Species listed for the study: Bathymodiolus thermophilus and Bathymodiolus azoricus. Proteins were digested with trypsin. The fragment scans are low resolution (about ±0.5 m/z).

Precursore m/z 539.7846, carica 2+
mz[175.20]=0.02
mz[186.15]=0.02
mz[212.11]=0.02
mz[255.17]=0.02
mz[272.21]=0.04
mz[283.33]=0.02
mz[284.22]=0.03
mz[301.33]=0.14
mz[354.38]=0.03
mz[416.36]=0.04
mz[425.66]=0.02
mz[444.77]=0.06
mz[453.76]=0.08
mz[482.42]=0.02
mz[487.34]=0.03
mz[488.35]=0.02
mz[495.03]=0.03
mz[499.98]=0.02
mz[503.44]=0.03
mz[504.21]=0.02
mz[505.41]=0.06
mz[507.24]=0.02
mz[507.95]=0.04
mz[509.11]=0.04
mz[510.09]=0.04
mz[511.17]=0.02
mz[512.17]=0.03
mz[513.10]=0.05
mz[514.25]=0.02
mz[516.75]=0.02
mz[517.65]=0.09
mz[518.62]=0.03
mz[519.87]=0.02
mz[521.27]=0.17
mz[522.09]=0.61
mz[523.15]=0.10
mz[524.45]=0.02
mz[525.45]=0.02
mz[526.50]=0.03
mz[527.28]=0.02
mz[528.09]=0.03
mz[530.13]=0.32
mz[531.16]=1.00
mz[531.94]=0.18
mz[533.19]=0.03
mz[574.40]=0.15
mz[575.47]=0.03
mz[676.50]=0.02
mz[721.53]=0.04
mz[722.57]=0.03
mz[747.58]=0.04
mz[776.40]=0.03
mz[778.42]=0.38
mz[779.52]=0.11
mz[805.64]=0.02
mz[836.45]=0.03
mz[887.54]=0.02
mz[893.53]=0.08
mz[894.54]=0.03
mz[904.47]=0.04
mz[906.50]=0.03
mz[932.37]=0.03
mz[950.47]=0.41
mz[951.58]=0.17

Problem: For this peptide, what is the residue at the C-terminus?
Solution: Arginine (R).

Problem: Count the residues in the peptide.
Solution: Length: 10 residues.

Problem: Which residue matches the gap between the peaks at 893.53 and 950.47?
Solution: The separation is 56.94, consistent with glycine (G) at residue mass 57.02.

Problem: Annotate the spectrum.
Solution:
y1 +R: 175.20
y3 +IQ: 416.36
y4 +T: 517.65
y5 +G: 574.40
y6 +F: 721.53
y7 +G: 778.42
y8 +D: 893.53
y9 +G: 950.47
b2 +KG: 186.15
b3 +D: 301.33
b5 +GF: 505.41
b8 +GTI: 776.40
b9 +Q: 904.47
b3-H2O: 283.33
b3-NH3: 284.22
b5-H2O: 487.34
b9-NH3: 887.54
precursor-H2O 2+: 531.16
y4 13C: 518.62
y5 13C: 575.47
y6 13C: 722.57
y7 13C: 779.52
y8 13C: 894.54
y9 13C: 951.58

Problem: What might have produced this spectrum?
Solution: KGDGFGTIQR [very strong, 99%]